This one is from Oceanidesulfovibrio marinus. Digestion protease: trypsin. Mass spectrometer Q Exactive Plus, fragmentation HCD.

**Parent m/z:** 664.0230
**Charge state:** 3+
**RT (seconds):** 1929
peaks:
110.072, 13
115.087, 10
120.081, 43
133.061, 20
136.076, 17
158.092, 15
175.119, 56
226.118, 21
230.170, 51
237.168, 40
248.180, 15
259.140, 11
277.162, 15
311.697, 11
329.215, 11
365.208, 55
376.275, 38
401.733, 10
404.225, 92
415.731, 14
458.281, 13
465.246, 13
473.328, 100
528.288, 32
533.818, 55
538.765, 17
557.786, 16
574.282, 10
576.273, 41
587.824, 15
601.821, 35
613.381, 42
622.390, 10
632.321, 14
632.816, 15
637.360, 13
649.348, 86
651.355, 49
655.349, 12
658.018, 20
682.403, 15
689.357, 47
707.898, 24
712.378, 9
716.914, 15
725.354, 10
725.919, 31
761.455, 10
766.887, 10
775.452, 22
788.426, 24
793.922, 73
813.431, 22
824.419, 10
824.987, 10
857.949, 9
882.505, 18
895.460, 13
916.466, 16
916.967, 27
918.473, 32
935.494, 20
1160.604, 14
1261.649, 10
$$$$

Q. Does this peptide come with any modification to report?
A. Yes, the peptide carries a TMT 6/10/11-plex tag on the N-terminus.

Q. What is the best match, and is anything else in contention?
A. (tmt)-IDRDTPQFVIGDQTR
Reliability: 0.99

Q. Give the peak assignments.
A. 120.08 = Imm-F | 158.09 = y_1-NH3 | 175.12 = y_1 | 226.12 = PQ internal | 230.17 = intact tag | 259.14 = y_2-NH3 | 365.21 = b_4++ | 404.23 = y_3 | 415.73 = b_5++ | 458.28 = b_2 | 528.29 = b_7++ | 576.27 = y_5 | 601.82 = b_8++ | 651.36 = b_9++ | 658.02 = precursor-H2O+++ | 689.36 = y_6 | 707.90 = b_10++ | 712.38 = b_4-NH3 | 766.89 = y_13++ | 788.43 = y_7 | 793.92 = b_12++ | 813.43 = b_5-NH3 | 857.95 = b_13++ | 918.47 = y_8-NH3 | 935.49 = y_8 | 1160.60 = y_10 | 1261.65 = y_11

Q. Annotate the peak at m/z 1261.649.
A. That peak, m/z 1261.649, is y_11: the last 11 residues (TPQFVIGDQTR), charge 1+.

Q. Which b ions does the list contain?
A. b2, b4, b5, b7, b8, b9, b10, b12 and b13.

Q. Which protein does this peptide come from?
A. histidine kinase (E8L03_18165, A0ABX6NJA9), residues 510 to 524 (not unique: other genes encoding it, 1).

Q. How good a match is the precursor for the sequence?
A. The error is -0.5 ppm relative to the theoretical m/z of 664.0234.